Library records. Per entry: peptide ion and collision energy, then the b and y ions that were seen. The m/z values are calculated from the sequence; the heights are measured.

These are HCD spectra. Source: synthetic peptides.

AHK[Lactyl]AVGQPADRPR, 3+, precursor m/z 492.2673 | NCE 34
175.119 (125) [y1+]
209.103 (765) [b2+]
214.640 (123) [y3++]
272.172 (118) [y2+]
356.198 (182) [y6++]
409.219 (260) [b3+]
428.273 (245) [y3+]
448.738 (131) [y8++]
480.257 (65) [b4+]
498.273 (142) [y9++]
533.791 (670) [y10++]
633.849 (999) [y11++]
711.390 (210) [y6+]

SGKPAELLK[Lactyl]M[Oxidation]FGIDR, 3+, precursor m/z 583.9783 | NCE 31
137.081 (13) [b3++]
145.061 (71) [b2+]
175.119 (706) [y1+]
221.126 (24) [b5++]
273.156 (131) [b3+]
285.648 (49) [b6++]
290.146 (197) [y2+]
370.208 (84) [b4+]
377.681 (63) [y6++]
403.230 (242) [y3+]
441.246 (67) [b5+]
460.251 (818) [y4+]
477.739 (210) [y7++]
498.790 (159) [b9++]
534.281 (42) [y8++]
570.288 (391) [b6+]
572.308 (93) [b10++]
607.320 (999) [y5+]
645.842 (14) [b11++]
683.372 (716) [b7+]
690.863 (23) [y11++]
730.895 (30) [b13++]
739.390 (125) [y12++]
754.355 (735) [y6+]
796.456 (409) [b8+]
803.437 (2) [y13++]
954.471 (409) [y7+]
996.572 (125) [b9+]
1067.555 (90) [y8+]
1143.608 (36) [b10+]

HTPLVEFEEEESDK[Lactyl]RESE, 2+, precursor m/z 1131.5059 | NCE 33
239.114 (999) [b2+]
720.352 (550) [y5+]
922.411 (99) [y7+]
1051.454 (126) [y8+]
1180.496 (112) [y9+]
1309.539 (160) [y10+]
1438.582 (81) [y11+]
1585.650 (290) [y12+]
1714.693 (213) [y13+]

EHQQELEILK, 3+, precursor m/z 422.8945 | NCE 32
147.113 (346) [y1+]
187.144 (999) [y3++]
198.087 (264) [b3++]
251.665 (15) [y4++]
260.197 (215) [y2+]
262.117 (21) [b4++]
267.109 (33) [b2+]
308.207 (29) [y5++]
326.638 (15) [b5++]
373.281 (70) [y3+]
395.167 (77) [b3+]
502.324 (219) [y4+]
504.243 (35) [b8++]
523.226 (97) [b4+]
569.317 (4) [y9++]
615.408 (95) [y5+]
652.269 (80) [b5+]
744.450 (13) [y6+]
765.353 (5) [b6+]
894.395 (20) [b7+]

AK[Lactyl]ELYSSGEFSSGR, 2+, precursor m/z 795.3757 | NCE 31
175.119 (71) [y1+]
232.140 (38) [y2+]
272.160 (999) [b2+]
319.172 (47) [y3+]
401.203 (902) [b3+]
406.204 (132) [y4+]
514.287 (135) [b4+]
519.243 (31) [b9++]
553.273 (176) [y5+]
595.278 (2) [y11++]
677.350 (28) [b5+]
682.315 (51) [y6+]
708.320 (2) [b13++]
739.337 (215) [y7+]
759.857 (24) [y13++]
826.369 (312) [y8+]
851.415 (3) [b7+]
908.436 (2) [b8+]
913.401 (885) [y9+]
1076.464 (828) [y10+]
1184.547 (6) [b10+]
1189.548 (374) [y11+]
1318.591 (513) [y12+]

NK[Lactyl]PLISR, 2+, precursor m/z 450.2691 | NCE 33
175.119 (91) [y1+]
262.151 (48) [y2+]
263.155 (4) [b4++]
293.190 (49) [y5++]
315.166 (172) [b2+]
375.235 (67) [y3+]
393.248 (23) [y6++]
412.219 (7) [b3+]
488.319 (78) [y4+]
585.372 (999) [y5+]
785.488 (9) [y6+]

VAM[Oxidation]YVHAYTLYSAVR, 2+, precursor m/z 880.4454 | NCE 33
171.113 (128) [b2+]
175.119 (345) [y1+]
318.148 (313) [b3+]
481.212 (173) [b4+]
590.809 (275) [y10++]
721.875 (71) [y12++]
809.452 (137) [y7+]
972.515 (425) [y8+]
1043.552 (560) [y9+]
1180.611 (999) [y10+]
1279.679 (213) [y11+]
1442.743 (79) [y12+]

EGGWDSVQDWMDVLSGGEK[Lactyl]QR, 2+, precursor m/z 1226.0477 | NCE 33
175.119 (684) [y1+]
187.071 (90) [b2+]
244.093 (251) [b3+]
303.178 (181) [y2+]
430.172 (120) [b4+]
503.294 (178) [y3+]
545.199 (139) [b5+]
689.358 (133) [y5+]
746.379 (502) [y6+]
833.411 (999) [y7+]
946.495 (717) [y8+]
1045.564 (593) [y9+]
1160.591 (677) [y10+]
1291.631 (528) [y11+]
1477.710 (461) [y12+]
1592.737 (363) [y13+]
1720.796 (299) [y14+]